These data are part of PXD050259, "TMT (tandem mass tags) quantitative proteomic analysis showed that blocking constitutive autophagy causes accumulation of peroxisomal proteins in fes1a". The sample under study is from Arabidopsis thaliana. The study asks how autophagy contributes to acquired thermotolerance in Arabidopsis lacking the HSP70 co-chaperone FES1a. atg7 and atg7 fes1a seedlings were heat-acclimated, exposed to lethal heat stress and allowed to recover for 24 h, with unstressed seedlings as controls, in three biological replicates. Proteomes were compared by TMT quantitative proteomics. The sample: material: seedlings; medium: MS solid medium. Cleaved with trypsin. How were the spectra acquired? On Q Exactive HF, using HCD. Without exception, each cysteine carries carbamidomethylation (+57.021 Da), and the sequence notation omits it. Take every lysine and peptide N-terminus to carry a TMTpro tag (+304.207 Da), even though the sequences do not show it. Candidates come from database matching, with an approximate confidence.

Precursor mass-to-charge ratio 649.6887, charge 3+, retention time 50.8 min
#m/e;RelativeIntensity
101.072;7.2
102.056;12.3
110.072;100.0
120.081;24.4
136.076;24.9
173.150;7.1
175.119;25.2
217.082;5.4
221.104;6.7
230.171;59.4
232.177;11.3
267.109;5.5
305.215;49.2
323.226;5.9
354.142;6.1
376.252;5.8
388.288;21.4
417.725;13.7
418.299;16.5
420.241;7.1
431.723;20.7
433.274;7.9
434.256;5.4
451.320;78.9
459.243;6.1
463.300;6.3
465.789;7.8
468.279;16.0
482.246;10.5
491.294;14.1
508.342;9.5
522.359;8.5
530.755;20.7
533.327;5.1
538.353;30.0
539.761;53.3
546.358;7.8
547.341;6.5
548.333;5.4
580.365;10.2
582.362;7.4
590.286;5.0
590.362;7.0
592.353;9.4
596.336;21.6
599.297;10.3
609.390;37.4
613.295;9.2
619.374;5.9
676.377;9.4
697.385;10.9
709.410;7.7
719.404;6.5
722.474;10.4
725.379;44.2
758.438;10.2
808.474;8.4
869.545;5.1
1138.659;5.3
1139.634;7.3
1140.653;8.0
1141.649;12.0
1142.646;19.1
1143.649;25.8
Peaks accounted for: y_1 (451.320) | y_2 (538.353) | y_3 (609.390) | y_4 (722.474) | y_5 (869.545) | b_1 (468.279) | b_2 (596.336) | b_3 (725.379) | b_4 2+ (431.723) | b_5 2+ (482.246) | b_6 2+ (539.761) | b_7 2+ (613.295) | b_6-H2O 2+ (530.755) | a_3 (697.385) | int(TD) (217.082) | int(EH) (267.109) | int(HTD) (354.142) | imm. Q (101.072) | imm. E (102.056) | imm. H (110.072) | imm. F (120.081) | imm. Y (136.076) | cleaved tag (305.215)
Possible sequences:
1. YQEHTDFLASK: 99%
Modifications: only the fixed ones
Calculated monoisotopic mass: 1946.0395 Da
Precursor mass error: +2.5 ppm
Backbone bonds with an ion: 10 of 10
Order not shown by the fragments: none